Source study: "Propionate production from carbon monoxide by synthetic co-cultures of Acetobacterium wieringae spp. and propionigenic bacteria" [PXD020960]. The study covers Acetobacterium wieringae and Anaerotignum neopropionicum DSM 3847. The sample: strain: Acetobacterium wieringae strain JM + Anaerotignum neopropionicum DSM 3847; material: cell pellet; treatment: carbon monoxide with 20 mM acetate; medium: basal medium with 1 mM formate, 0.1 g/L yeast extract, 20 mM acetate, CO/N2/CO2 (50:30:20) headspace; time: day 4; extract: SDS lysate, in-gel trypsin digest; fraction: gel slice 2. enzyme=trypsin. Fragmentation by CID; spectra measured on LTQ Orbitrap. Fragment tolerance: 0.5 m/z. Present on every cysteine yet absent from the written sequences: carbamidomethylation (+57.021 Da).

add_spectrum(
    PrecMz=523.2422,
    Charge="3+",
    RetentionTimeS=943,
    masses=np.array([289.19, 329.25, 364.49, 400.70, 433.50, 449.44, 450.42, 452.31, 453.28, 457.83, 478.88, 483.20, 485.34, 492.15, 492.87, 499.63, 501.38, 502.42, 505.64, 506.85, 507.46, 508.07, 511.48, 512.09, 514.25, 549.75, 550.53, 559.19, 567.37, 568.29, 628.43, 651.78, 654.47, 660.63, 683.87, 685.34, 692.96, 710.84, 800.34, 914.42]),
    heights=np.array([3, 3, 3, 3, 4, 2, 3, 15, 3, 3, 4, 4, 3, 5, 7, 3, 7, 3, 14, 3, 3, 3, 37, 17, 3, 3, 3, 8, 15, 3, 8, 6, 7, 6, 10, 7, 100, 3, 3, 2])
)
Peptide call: FTTHVVDNSDYNR
P(correct): 0.99
Mods: none | Molecular formula: C67H98N20O24 | Bonds covered: 7 of 12 | Peptide ends: one end was not made by the enzyme | Stretches of unproven order: T2-V6, N12-R13
Fragment ions: 289.19 [y_2] | 452.31 [y_3] | 567.37 [y_4] | 654.47 [y_5] | 710.84 [y_12^2+] | 685.34 [b_6] | 800.34 [b_7] | 400.70 [b_7^2+] | 914.42 [b_8] | 457.83 [b_8^2+] | 501.38 [b_9^2+] | 559.19 [b_10^2+] | 453.28 [y_3 M+1]